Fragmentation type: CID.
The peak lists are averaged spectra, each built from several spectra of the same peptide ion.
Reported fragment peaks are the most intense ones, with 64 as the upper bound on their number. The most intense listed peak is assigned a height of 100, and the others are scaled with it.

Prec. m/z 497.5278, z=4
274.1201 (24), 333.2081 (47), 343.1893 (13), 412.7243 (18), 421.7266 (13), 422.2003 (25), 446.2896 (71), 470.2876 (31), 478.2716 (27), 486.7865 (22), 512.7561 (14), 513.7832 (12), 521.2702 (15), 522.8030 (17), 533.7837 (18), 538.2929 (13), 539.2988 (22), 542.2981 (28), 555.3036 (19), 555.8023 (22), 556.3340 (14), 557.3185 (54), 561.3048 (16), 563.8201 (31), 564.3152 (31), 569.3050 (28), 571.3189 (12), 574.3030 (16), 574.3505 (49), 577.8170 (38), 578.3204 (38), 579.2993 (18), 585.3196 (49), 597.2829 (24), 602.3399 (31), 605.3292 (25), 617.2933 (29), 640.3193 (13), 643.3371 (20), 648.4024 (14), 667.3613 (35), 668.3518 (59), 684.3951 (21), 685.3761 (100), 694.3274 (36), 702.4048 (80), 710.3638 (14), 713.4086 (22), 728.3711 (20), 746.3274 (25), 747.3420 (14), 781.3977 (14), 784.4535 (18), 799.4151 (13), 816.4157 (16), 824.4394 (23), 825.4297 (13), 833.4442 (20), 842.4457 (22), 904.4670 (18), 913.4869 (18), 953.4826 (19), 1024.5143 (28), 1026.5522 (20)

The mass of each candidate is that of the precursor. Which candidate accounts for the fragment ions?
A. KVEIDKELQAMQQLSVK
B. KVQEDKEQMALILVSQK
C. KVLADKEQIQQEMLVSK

KVEIDKELQAMQQLSVK, listed as A. Matched b and y ions by option: 15 for A, 3 for B and 6 for C.

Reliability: 99%
Assigned peaks:
685.3761,y6-NH3
702.4048,y6
446.2896,y4
557.3185,y5-NH3
585.3196,b5
574.3505,y5
333.2081,y3
578.3204,b10²⁺ 13C
577.8170,b10²⁺
470.2876,b4
564.3152,y10-H2O²⁺
569.3050,b10-NH3²⁺
542.2981,b9²⁺
478.2716,b8²⁺
824.4394,b7-H2O
713.4086,b6
842.4457,b7
684.3951,y6-H2O
643.3371,b11²⁺
833.4442,y7
904.4670,y8
533.7837,b9-NH3²⁺
412.7243,b7-H2O²⁺
816.4157,y7-NH3
556.3340,y5-H2O
421.7266,b7²⁺
343.1893,y6-NH3²⁺
825.4297,b7-NH3